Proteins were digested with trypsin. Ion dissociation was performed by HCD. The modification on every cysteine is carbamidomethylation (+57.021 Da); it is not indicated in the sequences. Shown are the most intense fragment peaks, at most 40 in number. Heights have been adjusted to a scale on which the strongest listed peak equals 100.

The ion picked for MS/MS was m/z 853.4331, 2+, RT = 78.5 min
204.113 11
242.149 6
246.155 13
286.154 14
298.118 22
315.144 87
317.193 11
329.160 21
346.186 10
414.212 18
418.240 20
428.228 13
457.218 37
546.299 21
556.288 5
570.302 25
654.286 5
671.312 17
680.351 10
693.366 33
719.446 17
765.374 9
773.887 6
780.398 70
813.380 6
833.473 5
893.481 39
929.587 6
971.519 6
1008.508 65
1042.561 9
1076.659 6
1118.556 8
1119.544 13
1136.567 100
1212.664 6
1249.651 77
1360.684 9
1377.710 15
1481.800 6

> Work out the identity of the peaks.
  246.155 y2 +AR
  317.193 y3 +A
  418.240 y4 +T
  546.299 y5 +Q
  693.366 y6 +F
  780.398 y7 +S
  893.481 y8 +L
  1008.508 y9 +D
  1136.567 y10 +Q
  1249.651 y11 +L
  1377.710 y12 +Q
  329.160 b2 +[+43.0058]-VW
  457.218 b3 +Q
  570.302 b4 +L
  813.380 b6 +QD
  1118.556 y10-H2O
  1119.544 y10-NH3
  1360.684 y12-NH3
  773.887 y13-NH3^2
  680.351 b5-H2O
  242.149 internal QL
  315.144 internal WQ
  428.228 internal WQL
  556.288 internal WQLQ

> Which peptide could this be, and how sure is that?
[+43.0058]-VWQLQDLSFQTAAR
Conf.: 0.99
Next best: none close

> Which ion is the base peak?
m/z 1136.567, ion y10, the last 10 residues (QDLSFQTAAR), charge 1+.

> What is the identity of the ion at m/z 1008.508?
The peak at m/z 1008.508 comes from y9, that is, the last 9 residues (DLSFQTAAR), charge 1+.